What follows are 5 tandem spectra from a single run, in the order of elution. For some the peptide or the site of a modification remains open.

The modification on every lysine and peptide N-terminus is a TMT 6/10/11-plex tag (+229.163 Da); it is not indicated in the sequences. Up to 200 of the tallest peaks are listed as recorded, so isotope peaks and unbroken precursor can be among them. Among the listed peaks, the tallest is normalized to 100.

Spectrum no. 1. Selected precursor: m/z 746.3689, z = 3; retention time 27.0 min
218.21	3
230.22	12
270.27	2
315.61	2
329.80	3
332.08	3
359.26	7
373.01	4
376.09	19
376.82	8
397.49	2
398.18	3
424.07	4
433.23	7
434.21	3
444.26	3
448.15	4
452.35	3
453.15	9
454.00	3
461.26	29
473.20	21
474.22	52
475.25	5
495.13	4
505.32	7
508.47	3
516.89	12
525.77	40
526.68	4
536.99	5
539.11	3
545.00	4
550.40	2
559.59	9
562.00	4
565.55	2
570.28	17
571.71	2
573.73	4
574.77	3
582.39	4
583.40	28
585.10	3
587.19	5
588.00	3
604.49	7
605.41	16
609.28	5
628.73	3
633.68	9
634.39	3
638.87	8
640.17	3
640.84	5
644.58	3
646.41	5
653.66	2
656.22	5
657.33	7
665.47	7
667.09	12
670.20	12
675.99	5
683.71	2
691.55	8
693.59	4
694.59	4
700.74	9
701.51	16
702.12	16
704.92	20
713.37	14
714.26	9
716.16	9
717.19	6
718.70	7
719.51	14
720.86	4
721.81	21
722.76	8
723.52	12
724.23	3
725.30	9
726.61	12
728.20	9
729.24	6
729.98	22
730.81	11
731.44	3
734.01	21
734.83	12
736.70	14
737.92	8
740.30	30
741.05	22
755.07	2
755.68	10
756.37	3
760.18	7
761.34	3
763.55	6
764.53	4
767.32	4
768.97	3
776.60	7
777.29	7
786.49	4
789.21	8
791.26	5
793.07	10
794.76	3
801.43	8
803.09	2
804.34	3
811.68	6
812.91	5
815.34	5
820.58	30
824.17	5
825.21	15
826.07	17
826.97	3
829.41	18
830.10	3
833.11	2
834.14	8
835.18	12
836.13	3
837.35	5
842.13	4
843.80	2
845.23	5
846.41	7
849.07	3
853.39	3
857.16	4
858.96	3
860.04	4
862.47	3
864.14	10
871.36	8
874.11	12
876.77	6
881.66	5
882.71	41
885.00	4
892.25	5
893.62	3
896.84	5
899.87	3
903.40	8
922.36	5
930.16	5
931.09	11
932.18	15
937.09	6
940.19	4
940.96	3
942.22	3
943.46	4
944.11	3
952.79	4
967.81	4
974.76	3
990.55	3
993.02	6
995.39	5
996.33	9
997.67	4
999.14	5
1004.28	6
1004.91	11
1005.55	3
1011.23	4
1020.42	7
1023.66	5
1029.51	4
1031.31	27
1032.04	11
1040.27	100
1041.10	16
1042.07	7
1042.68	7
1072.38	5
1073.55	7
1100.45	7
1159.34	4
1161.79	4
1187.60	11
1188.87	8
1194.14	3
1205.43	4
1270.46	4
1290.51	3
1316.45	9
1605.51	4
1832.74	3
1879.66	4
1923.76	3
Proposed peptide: unassigned
Precursor neutral mass: 2236.085 Da

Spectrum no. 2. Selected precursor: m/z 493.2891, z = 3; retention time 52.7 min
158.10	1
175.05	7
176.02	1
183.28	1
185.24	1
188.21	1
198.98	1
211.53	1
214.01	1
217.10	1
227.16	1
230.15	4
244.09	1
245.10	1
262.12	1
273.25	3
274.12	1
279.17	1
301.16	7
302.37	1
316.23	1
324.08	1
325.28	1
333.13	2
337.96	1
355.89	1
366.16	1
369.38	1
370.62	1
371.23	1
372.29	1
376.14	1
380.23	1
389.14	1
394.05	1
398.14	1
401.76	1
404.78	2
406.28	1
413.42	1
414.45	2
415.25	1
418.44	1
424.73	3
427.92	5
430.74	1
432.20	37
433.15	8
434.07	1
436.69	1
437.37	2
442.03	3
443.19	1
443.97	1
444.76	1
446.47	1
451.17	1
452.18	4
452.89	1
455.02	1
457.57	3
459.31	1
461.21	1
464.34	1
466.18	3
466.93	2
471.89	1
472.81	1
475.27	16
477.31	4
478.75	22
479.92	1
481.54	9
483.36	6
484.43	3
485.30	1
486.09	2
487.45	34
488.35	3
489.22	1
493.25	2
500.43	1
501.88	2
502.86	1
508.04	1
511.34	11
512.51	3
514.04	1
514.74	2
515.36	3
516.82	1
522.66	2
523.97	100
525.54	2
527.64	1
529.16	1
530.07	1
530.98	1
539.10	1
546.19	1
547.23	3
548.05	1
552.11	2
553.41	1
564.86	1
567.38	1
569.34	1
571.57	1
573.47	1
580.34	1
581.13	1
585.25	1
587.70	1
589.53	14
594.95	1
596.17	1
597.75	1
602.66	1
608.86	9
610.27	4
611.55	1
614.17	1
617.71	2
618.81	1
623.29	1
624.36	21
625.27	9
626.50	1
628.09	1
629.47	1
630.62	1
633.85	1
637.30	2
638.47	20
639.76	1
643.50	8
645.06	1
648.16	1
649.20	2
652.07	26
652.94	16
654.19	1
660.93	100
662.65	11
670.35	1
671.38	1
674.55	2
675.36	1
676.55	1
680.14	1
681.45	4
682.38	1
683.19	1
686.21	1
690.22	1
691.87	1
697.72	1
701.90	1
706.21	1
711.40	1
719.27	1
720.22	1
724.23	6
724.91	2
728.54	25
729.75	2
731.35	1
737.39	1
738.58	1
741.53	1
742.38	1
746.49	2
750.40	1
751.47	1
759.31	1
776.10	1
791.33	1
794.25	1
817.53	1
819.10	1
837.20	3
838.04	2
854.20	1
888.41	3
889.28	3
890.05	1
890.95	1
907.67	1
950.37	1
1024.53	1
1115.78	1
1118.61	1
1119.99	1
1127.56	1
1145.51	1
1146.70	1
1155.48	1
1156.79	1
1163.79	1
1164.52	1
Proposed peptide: APILIATDVASR with a sodium ion in place of a proton (+21.982 Da); the site is not settled
Match confidence: 90%
Precursor neutral mass: 1476.845 Da
Marked peaks:
* 175.05 = y1
* 432.20 = y4
* 427.92 = y8^2
* 589.53 = y11^2
* 301.16 = b1
* 511.34 = b3
* 624.36 = b4
* 523.97 = b8^2
* 608.86 = b10^2
* 724.23 = y7-NH3
* 475.27 = y9-H2O^2
* 514.74 = b8-H2O^2
* 643.50 = b11-H2O^2
* 273.25 = a1
* 483.36 = a3
* 487.45 = parent-H2O^3
* 433.15 = y4 M+1
* 512.51 = b3 M+1
* 625.27 = b4 M+1

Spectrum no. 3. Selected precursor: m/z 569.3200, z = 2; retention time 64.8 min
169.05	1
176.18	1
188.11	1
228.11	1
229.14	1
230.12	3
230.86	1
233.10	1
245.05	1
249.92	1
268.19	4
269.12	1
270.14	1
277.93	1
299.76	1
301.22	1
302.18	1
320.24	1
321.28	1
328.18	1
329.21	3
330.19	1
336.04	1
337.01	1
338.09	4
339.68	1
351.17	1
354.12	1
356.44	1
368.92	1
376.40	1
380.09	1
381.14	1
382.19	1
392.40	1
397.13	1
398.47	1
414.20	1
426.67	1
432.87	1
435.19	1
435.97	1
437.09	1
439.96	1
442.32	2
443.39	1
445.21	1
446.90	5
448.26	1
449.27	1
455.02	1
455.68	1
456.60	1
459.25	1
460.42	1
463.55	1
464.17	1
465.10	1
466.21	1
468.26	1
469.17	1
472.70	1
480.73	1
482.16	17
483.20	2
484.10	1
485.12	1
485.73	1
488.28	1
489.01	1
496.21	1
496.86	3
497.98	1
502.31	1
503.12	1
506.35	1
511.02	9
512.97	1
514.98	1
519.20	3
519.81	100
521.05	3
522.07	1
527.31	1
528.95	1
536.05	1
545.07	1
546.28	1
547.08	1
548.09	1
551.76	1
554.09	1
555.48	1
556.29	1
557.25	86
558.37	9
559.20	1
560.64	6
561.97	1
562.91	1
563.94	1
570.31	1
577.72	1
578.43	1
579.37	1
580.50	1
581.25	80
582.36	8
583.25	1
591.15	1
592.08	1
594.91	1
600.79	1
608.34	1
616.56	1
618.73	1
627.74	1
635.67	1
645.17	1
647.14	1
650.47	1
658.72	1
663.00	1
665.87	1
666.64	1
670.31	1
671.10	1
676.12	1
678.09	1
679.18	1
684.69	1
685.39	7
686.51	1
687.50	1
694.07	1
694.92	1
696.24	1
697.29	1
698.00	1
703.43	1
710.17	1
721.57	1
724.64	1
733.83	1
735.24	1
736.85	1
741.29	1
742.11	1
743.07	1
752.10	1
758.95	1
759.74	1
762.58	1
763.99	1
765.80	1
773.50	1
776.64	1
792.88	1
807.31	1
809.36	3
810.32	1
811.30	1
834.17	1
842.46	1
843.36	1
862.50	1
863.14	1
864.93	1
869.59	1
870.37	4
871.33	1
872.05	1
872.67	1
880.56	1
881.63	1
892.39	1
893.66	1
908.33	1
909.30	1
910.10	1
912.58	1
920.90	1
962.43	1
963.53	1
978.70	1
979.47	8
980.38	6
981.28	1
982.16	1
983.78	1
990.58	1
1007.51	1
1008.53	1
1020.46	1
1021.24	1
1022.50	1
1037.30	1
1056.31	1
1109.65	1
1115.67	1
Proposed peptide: no peptide assigned
Precursor neutral mass: 1136.625 Da

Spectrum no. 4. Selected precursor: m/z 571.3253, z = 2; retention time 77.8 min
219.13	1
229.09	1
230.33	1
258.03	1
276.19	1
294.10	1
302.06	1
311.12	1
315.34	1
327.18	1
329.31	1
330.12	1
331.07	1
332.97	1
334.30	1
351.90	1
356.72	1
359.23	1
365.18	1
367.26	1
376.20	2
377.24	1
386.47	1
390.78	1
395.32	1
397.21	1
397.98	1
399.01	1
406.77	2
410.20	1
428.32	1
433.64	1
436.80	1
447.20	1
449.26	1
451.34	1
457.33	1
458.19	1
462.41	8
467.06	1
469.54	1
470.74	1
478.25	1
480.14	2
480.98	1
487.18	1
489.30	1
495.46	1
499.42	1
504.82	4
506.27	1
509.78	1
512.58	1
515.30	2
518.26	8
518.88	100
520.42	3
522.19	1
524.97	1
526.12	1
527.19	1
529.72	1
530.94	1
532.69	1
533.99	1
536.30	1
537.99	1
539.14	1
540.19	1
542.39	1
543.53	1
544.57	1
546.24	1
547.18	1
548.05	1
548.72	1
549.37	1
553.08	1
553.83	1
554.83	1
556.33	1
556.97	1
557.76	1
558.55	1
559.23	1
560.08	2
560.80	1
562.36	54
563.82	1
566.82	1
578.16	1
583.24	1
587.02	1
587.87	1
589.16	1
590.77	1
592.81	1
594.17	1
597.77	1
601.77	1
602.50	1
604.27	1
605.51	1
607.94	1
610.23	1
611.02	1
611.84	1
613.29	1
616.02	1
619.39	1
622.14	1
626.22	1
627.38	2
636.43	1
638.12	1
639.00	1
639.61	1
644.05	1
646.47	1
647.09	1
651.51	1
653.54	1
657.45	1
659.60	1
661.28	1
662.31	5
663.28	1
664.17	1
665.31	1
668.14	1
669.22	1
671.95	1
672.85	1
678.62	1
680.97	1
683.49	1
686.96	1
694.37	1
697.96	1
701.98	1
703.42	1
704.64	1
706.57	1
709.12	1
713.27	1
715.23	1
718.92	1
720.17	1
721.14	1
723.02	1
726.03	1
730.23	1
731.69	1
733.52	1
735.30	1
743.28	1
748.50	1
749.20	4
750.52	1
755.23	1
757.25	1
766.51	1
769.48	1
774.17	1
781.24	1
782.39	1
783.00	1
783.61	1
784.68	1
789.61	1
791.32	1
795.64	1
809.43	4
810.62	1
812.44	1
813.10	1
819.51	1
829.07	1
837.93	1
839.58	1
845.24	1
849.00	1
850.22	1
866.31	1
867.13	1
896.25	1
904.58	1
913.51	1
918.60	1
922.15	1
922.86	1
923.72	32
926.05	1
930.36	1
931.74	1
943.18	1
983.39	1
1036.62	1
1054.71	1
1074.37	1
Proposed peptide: VSVFFGGLS
Match confidence: 99%
Error: -1.9 ppm | Cleavages seen: 4 of 8 | From protein: ATP-dependent RNA helicase DDX39A (DDX39A, O00148) | Precursor neutral mass: 1140.636 Da
Marked peaks:
* 627.38 = y6
* 662.31 = b4
* 809.43 = b5
* 923.72 = b7
* 462.41 = y5-H2O or b7^2
* 562.36 = parent-H2O^2
* 663.28 = b4 M+1
* 810.62 = b5 M+1

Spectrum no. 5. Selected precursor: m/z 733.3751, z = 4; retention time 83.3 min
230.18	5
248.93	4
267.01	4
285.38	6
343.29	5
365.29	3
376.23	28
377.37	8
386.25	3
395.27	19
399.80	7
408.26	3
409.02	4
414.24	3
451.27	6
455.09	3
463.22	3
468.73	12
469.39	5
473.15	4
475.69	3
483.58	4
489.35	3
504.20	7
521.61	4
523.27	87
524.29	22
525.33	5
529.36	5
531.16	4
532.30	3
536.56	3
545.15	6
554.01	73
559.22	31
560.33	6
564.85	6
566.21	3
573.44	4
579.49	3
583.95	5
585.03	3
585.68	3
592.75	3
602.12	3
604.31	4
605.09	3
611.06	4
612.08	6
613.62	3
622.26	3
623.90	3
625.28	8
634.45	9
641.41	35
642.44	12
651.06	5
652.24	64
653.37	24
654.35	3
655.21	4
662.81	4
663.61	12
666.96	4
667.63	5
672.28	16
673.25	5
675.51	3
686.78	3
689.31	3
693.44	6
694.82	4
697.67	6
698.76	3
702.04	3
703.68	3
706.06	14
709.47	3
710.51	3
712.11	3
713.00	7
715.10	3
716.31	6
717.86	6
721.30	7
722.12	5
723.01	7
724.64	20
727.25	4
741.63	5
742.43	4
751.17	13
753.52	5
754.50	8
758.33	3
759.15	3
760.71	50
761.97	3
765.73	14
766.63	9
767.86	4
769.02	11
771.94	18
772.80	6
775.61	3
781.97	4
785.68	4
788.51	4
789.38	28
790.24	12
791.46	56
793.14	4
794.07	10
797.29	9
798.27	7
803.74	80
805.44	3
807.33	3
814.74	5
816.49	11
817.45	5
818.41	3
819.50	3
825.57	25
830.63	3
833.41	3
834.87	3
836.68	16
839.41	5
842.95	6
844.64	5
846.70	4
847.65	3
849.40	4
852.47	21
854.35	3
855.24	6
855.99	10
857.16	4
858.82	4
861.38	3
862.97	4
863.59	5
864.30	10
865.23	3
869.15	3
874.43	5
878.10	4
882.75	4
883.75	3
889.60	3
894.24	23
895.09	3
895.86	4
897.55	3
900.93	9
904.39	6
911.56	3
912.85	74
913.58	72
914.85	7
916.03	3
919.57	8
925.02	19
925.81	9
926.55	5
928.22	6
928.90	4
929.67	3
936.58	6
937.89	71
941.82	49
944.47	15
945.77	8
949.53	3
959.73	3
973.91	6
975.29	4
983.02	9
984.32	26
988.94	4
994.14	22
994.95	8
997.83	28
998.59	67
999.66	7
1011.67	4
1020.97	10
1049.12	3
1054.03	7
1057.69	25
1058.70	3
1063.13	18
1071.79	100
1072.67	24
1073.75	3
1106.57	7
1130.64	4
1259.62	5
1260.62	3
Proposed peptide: ISELGSQLSDEAVEDGLFHEFK plus a sodium ion in place of a proton (+21.982 Da), site not determined
Match confidence: 90%
From protein: RNA-binding protein 15 (RBM15, Q96T37) | Precursor neutral mass: 2929.471 Da
Marked peaks:
* 376.23 = y1
* 523.27 = y2
* 652.24 = y3
* 789.38 = y4
* 395.27 = y4^2
* 468.73 = y5^2
* 1106.57 = y7
* 554.01 = y7^2
* 760.71 = y11^2
* 825.57 = y12^2
* 894.24 = y13^2
* 937.89 = y14^2
* 625.28 = y14^3
* 994.14 = y15^2
* 343.29 = b1
* 559.22 = b3
* 672.28 = b4
* 944.47 = b7
* 641.41 = b10^2
* 912.85 = b15^2
* 941.82 = b16^2
* 997.83 = b17^2
* 1071.79 = b18^2
* 706.06 = b11^2 or y16^3
* 816.49 = b6 or y12-H2O^2
* 1057.69 = b8 or y16^2
* 377.37 = y1 M+1
* 524.29 = y2 M+1
* 560.33 = b3 M+1
* 653.37 = y3 M+1
* 673.25 = b4 M+1
* 790.24 = y4 M+1

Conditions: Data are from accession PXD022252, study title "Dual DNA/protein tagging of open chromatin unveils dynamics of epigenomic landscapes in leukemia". Taxonomy: Homo sapiens. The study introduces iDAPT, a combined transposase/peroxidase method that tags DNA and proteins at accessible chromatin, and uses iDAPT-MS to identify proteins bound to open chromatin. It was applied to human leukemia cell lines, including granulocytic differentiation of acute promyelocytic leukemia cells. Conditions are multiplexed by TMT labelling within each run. Recorded for this sample: material: nuclear lysate; extract: streptavidin enrichment of biotin-tagged chromatin proteins. The sample was digested using trypsin. The instrument in this experiment was LTQ Orbitrap; ions were fragmented by CID. MS2 resolution: low (0.5 m/z tolerance).